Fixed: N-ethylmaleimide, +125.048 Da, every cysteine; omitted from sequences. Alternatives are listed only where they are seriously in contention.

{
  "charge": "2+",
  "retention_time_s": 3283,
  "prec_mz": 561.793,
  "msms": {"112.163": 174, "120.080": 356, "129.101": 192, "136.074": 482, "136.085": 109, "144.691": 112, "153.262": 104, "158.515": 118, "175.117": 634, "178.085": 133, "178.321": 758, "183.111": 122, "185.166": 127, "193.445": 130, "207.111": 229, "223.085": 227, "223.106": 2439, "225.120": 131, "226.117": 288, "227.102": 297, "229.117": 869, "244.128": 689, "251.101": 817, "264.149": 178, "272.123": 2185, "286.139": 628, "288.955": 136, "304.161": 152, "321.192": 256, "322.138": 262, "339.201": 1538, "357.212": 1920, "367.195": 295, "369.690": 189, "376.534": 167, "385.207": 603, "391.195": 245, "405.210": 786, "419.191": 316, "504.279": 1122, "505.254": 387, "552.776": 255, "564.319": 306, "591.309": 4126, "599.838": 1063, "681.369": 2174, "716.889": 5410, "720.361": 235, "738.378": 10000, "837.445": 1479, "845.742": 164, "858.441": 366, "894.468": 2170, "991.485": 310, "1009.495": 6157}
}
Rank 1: LDGVFSVTER, probability 99%
Elemental formula: C49H79N13O17
Calculated monoisotopic mass: 1121.5717 Da
Matched intensity: 64%
Cleavages seen: 9 of 9
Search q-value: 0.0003
Marked peaks: 120.080 imm(F); 175.117 y1; 229.117 b2; 272.123 int DGV; 286.139 b3; 304.161 y2; 357.212 a4; 367.195 b4-H2O; 369.690 y6++; 385.207 b4; 391.195 int GVFS; 405.210 y3; 419.191 int DGVF; 504.279 y4; 505.254 y9++; 591.309 y5; 720.361 y6-H2O; 738.378 y6; 837.445 y7; 894.468 y8; 991.485 y9-H2O; 1009.495 y9

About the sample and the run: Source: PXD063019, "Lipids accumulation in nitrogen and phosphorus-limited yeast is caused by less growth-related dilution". Organisms in this study: Yarrowia lipolytica and Rhodotorula toruloides. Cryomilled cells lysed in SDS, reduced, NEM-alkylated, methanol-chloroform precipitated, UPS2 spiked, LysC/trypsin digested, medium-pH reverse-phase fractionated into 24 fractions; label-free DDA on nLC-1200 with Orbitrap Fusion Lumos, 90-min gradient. Sample conditions: strain: IFO0880; material: cells; method: label-free data-dependent acquisition, Orbitrap Fusion Lumos. Digested with trypsin. The data were collected using HCD fragmentation.